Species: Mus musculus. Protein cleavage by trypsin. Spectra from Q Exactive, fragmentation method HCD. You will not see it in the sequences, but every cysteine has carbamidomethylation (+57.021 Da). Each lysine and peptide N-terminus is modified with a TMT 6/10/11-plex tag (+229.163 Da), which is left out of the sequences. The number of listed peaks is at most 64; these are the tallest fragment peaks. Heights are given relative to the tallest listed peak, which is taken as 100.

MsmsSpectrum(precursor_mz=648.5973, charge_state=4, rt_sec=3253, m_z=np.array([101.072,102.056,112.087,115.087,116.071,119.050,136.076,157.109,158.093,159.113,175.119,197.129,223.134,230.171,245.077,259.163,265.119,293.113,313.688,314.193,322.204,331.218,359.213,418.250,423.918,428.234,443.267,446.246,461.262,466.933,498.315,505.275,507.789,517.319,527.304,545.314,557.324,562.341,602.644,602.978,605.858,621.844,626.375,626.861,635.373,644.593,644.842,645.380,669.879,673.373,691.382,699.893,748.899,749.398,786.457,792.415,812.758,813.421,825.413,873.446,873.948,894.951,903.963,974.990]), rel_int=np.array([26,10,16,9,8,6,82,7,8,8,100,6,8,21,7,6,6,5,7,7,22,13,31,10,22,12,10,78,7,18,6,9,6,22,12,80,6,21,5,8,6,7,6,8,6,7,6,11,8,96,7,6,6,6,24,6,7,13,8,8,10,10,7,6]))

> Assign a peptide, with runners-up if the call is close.
ESVQLYEDEVRELEQALRR (secure, 99%)

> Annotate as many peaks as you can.
175.119 y1 | 673.373 b4 | 136.076 Imm-Y | 545.314 b3 | 446.246 b2 | 359.213 b1 | 101.072 Imm-Q | 786.457 b5 | 517.319 a3 | 322.204 y5^2 | 423.918 y10^3 | 230.171 tag ion | 466.933 y11^3 | 112.087 Imm-R-NH3 | 331.218 y2 | 813.421 y13-NH3^2 | 527.304 b3-H2O | 428.234 b2-H2O | 645.380 a4 | 418.250 a2 | 443.267 y7^2 | 102.056 Imm-E | 894.951 y14-NH3^2 | 505.275 y12^3 | 158.093 y1-NH3 | 626.861 y10-NH3^2 | 602.978 y14^3 isotope | 245.077 internal ED | 157.109 y1-H2O | 314.193 y2-NH3 | 691.382 y11-NH3^2 | 313.688 y5-NH3^2 | 749.398 y12-NH3^2 isotope | 699.893 y11^2 | 265.119 internal YE-CO | 748.899 y12-NH3^2 | 498.315 y4-NH3 | 626.375 y5-NH3 | 635.373 y10^2 | 507.789 y8^2 | 974.990 b14^2 | 602.644 y14^3 | 293.113 internal YE

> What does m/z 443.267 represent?
The peak at m/z 443.267 comes from y7^2, that is, the last 7 residues (LEQALRR), charge 2+.

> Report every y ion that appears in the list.
y1, y2, y5, y7, y8, y10, y11, y12 and y14.